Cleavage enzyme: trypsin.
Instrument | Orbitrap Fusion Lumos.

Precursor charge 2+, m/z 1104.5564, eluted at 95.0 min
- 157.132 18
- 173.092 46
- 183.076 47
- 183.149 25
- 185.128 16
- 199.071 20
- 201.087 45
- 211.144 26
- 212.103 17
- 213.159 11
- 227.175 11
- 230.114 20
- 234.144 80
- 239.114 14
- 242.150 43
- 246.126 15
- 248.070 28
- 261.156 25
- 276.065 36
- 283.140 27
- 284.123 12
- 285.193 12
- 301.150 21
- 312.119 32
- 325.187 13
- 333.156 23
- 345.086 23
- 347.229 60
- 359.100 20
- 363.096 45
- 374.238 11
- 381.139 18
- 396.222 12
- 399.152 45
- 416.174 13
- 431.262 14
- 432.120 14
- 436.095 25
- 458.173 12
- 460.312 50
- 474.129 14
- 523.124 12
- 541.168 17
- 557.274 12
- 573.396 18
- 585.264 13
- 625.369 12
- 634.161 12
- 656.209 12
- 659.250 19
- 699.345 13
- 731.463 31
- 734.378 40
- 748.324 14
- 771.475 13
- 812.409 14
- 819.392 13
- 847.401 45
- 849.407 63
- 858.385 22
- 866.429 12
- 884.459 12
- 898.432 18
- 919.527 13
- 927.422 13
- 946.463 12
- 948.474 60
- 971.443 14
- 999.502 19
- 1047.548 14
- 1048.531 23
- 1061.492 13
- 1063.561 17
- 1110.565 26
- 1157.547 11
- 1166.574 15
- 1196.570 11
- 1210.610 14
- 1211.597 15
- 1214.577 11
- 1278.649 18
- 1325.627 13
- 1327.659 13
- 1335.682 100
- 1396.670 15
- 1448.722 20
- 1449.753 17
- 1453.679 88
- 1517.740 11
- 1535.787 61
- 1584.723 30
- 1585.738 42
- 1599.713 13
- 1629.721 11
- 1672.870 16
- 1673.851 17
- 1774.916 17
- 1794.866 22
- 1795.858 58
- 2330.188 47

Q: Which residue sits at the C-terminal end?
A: It is lysine (K).

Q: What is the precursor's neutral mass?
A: The m/z less the proton mass (1.00728), all multiplied by 2, is 2207.098 Da.

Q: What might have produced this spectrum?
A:
  AIGATPIMGGEYVVDC[Carbamidomethyl]SLINK, very strong, 99%

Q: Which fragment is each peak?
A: {"a2": 157.13, "b2": 185.13, "b3": 242.15, "y2": 261.16, "y3": 374.24, "b5-H2O": 396.22, "y6": 734.38, "y7": 849.41, "y8": 948.47, "y9": 1047.55, "y10": 1210.61, "y12": 1396.67, "y13": 1453.68, "y14": 1584.72, "y14 iso1": 1585.74, "y16": 1794.87}
Likely interfering peptide: EAESC[Carbamidomethyl]DC[Carbamidomethyl]LQGFQLTHSLGGGTGSGMGTLLISK (3+), giving b2 201.09, y2 234.14, y3 347.23, y4 460.31, y5 573.40, y7 731.46, y9 919.53, y15 1335.68, y18 1672.87